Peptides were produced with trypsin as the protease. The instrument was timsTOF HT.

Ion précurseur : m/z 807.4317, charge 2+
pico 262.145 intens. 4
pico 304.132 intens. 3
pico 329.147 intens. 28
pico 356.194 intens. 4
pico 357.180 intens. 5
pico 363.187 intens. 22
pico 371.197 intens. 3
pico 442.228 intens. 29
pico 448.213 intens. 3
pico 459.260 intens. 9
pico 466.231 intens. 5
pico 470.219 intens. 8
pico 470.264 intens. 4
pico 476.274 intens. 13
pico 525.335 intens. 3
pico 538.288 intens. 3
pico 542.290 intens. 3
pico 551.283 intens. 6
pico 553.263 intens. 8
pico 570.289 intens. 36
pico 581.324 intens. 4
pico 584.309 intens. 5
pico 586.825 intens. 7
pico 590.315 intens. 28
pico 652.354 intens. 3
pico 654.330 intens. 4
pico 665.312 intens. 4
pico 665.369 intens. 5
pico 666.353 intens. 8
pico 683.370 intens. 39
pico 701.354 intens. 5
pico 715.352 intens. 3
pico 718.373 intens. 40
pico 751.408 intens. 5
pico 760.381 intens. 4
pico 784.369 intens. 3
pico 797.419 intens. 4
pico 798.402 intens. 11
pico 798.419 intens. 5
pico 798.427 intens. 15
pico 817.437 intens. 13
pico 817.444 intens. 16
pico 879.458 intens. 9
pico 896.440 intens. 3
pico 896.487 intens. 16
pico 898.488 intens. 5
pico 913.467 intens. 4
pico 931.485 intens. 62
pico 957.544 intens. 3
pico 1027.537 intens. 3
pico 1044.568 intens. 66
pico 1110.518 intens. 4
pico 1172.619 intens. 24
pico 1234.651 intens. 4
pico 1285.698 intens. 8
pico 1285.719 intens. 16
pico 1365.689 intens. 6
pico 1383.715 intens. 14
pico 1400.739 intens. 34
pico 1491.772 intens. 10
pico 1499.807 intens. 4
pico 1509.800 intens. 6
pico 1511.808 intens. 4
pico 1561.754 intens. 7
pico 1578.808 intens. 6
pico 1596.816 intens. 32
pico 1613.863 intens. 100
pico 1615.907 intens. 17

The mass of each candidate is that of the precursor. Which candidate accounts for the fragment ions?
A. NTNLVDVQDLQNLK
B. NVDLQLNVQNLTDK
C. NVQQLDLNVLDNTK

Answer: B

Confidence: 99%
Ion assignments: y2 = 262.145 | y3 = 363.187 | y4 = 476.274 | y5 = 590.315 | y6 = 718.373 | y7 = 817.444 | y8 = 931.485 | y9 = 1044.568 | y10 = 1172.619 | y10++ = 586.825 | y11 = 1285.719 | y12 = 1400.739 | y13 = 1499.807 | b3 = 329.147 | b4 = 442.228 | b5 = 570.289 | b6 = 683.370 | b7 = 797.419 | b8 = 896.487 | y6-NH3 = 701.354 | y8-H2O = 913.467 | y9-NH3 = 1027.537 | y12-NH3 = 1383.715 | b5-NH3 = 553.263 | b6-H2O = 665.369 | b6-NH3 = 666.353 | b8-NH3 = 879.458 | b11-NH3 = 1234.651 | parent-H2O++ = 798.427 | QLN internal = 356.194 | DLQ internal = 357.180 | DLQL internal = 470.264